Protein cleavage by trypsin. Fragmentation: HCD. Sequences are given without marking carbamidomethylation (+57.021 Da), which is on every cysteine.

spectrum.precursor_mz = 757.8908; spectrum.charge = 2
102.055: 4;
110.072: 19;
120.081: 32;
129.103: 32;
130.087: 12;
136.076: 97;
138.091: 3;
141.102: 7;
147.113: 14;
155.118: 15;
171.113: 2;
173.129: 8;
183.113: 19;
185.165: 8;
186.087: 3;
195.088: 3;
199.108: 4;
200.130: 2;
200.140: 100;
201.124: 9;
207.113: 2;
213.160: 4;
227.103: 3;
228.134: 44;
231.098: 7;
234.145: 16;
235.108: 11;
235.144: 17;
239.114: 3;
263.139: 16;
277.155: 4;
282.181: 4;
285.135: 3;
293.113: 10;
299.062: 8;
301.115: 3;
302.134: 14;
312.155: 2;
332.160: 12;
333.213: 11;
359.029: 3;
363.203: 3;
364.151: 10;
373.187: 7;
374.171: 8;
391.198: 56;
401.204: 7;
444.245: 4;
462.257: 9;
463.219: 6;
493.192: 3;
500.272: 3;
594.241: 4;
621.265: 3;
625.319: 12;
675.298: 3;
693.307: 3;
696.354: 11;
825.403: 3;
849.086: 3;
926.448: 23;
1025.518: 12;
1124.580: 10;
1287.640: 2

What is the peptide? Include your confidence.
NLYVVTEAYEVSK
ID confidence: confident

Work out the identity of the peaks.
147.113 y1; 234.145 y2; 333.213 y3; 462.257 y4; 625.319 y5; 696.354 y6; 825.403 y7; 926.448 y8; 1025.518 y9; 1124.580 y10; 1287.640 y11; 228.134 b2; 391.198 b3; 129.103 y1-H2O; 130.087 y1-NH3; 444.245 y4-H2O; 373.187 b3-H2O; 374.171 b3-NH3; 200.140 a2; 363.203 a3; 173.129 internal VT-CO; 183.113 internal VT-H2O; 201.124 internal VT; 207.113 internal AY-CO; 231.098 internal TE; 235.108 internal AY; 235.144 internal YV-CO; 263.139 internal YV; 277.155 internal LY; 293.113 internal YE; 302.134 internal TEA; 364.151 internal EAY; 401.204 internal VTEA; 463.219 internal AYEV; 493.192 internal EAYE; 102.055 imm E; 136.076 imm Y

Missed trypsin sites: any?
No missed cleavages.

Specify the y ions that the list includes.
y1, y2, y3, y4, y5, y6, y7, y8, y9, y10 and y11.